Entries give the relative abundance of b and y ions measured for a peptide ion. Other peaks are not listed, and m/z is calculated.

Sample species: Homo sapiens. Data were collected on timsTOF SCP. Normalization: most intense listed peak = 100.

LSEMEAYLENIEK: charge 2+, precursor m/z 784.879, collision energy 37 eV
330.17 ... 93% "b3" | 389.24 ... 24% "y3" | 461.21 ... 100% "b4" | 503.28 ... 71% "y4" | 590.25 ... 82% "b5" | 632.32 ... 53% "y5" |
661.29 ... 53% "b6" | 745.41 ... 66% "y6" | 824.35 ... 44% "b7" | 908.47 ... 56% "y7" | 979.51 ... 36% "y8" | 1066.48 ... 42% "b9" |
1108.55 ... 33% "y9" | 1239.59 ... 40% "y10"

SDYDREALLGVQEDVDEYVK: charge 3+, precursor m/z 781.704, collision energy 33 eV
475.71 ... 68% "b8^2" | 481.16 ... 35% "b4" | 532.26 ... 59% "b9^2" | 560.77 ... 88% "b10^2" | 562.76 ... 68% "y9^2" | 610.30 ... 100% "b11^2" |
612.29 ... 56% "y10^2" | 637.26 ... 57% "b5" | 653.31 ... 43% "y5" | 674.33 ... 70% "b12^2" | 697.35 ... 70% "y12^2" | 738.85 ... 65% "b13^2" |
752.38 ... 68% "y6" | 837.34 ... 51% "b7" | 867.41 ... 40% "y7" | 931.98 ... 72% "y16^2" | 950.42 ... 57% "b8" | 996.45 ... 28% "y8" |
1063.51 ... 15% "b9" | 1120.53 ... 14% "b10" | 1280.60 ... 31% "y11"

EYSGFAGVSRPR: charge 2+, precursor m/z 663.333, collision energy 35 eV
272.17 ... 76% "y2" | 293.11 ... 43% "b2" | 515.30 ... 40% "y4" | 584.24 ... 100% "b5" | 614.37 ... 30% "y5" | 655.27 ... 56% "b6" |
671.39 ... 89% "y6" | 742.43 ... 47% "y7" | 946.52 ... 80% "y9" | 1033.55 ... 8% "y10" | 1196.62 ... 7% "y11"

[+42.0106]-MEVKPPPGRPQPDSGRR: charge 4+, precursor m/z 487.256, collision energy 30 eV
303.10 ... 51% "b2" | 331.22 ... 23% "y2" | 344.18 ... 34% "y6^2" | 388.24 ... 30% "y3" | 402.17 ... 14% "b3" | 408.21 ... 41% "y7^2" |
456.74 ... 20% "y8^2" | 475.27 ... 21% "y4" | 563.30 ... 46% "y10^2" | 611.82 ... 100% "y11^2" | 627.32 ... 2% "b5" | 630.33 ... 36% "b11^2" |
660.35 ... 55% "y12^2" | 678.86 ... 17% "b12^2" | 687.35 ... 47% "y6" | 708.88 ... 60% "y13^2" | 736.37 ... 16% "b13^2" | 815.41 ... 9% "y7" |
822.46 ... 14% "y15^2" | 912.46 ... 18% "y8" | 1222.64 ... 4% "y11"